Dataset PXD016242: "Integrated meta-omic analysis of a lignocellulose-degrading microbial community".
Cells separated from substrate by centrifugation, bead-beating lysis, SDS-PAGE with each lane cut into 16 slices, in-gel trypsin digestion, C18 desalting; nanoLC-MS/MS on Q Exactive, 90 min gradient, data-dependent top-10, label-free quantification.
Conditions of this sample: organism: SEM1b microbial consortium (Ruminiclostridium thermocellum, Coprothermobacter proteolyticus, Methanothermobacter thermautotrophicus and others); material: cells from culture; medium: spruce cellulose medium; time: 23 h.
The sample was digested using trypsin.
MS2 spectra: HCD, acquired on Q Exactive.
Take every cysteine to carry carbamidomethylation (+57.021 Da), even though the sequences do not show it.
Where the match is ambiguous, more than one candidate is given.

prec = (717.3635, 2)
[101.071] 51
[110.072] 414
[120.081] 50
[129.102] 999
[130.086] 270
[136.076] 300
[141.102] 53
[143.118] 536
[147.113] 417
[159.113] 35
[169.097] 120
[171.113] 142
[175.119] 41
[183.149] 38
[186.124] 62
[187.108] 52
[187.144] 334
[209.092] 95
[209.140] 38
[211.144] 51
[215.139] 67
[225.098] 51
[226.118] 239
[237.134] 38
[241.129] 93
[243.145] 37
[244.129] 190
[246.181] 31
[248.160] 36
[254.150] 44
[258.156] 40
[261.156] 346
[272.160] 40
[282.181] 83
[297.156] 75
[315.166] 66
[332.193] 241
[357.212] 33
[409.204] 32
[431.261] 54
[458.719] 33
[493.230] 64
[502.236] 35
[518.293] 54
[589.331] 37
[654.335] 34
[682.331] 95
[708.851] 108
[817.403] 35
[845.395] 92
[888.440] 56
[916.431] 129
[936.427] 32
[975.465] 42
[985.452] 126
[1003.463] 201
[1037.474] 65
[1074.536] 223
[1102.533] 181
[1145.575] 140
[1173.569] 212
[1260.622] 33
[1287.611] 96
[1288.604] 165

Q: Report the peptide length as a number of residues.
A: The peptide has 12 residues.

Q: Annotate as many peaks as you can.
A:
129.10 y1-H2O+
143.12 int(VA-CO)
147.11 y1+
261.16 y2+
136.08 Imm-Y
130.09 y1-NH3+
332.19 y3+
1074.54 a9+
1173.57 b10+
1003.46 b8+
244.13 y2-NH3+
1102.53 b9+
171.11 int(VA)
1145.58 a10+
916.43 b7+
985.45 b8-H2O+
169.10 int(SV-H2O)
708.85 precursor-NH3++
1287.61 b11+
682.33 b5+
241.13 b2-NH3+
845.40 b6+
315.17 y3-NH3+
493.23 b8-H2O++
888.44 a7+
518.29 y5+
431.26 y4+
187.11 int(SV)
120.08 Imm-F
975.47 a8+
258.16 b2+
589.33 y6+
243.15 y2-H2O+
502.24 b8++
159.11 int(SV-CO)
817.40 a6+
654.34 a5+
458.72 b7++

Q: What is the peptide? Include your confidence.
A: TRYNFYASVANK
How sure: secure

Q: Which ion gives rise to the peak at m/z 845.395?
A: The peak at m/z 845.395 belongs to b6+, i.e. the first 6 residues (TRYNFY), charge 1+.